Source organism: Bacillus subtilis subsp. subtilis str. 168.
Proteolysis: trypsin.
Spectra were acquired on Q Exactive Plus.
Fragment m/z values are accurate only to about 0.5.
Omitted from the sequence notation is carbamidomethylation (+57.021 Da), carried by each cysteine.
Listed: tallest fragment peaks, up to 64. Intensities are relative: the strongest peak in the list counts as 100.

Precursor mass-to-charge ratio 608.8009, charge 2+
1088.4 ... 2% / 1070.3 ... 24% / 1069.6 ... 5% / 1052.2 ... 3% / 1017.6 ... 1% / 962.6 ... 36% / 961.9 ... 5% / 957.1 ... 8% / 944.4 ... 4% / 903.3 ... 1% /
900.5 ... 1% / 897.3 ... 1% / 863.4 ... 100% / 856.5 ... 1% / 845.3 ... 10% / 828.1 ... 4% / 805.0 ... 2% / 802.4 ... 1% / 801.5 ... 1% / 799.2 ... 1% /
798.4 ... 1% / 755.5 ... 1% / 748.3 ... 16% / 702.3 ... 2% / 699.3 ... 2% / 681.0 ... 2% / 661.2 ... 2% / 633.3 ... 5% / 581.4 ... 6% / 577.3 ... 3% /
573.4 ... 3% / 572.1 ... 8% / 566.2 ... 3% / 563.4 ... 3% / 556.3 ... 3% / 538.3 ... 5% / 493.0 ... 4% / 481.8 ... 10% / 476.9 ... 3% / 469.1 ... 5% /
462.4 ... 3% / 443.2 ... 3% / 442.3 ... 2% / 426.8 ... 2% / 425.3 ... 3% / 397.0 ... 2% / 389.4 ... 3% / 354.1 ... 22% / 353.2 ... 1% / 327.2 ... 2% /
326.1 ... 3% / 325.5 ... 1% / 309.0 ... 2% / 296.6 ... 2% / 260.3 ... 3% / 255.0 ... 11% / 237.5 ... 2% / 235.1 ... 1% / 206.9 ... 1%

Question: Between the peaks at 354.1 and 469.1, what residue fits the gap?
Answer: The two peaks differ by 115.0; this matches aspartate (D), residue mass 115.0.

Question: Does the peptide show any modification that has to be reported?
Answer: Yes, specifically formylation on the N-terminus.

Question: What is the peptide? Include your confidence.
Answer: (+27.99)-ILVDDDEELK [fairly confident]

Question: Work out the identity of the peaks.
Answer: y7 = 863.4, y8 = 962.6, b9 = 1070.3, b3 = 354.1, y6 = 748.3, b2 = 255.0, y7-H2O = 845.3, y8²⁺ = 481.8, b8 = 957.1, y5 = 633.3, y9²⁺ = 538.3, b4 = 469.1, b7 = 828.1, y8-H2O = 944.4, a3 = 326.1, b5-H2O = 566.2, y2 = 260.3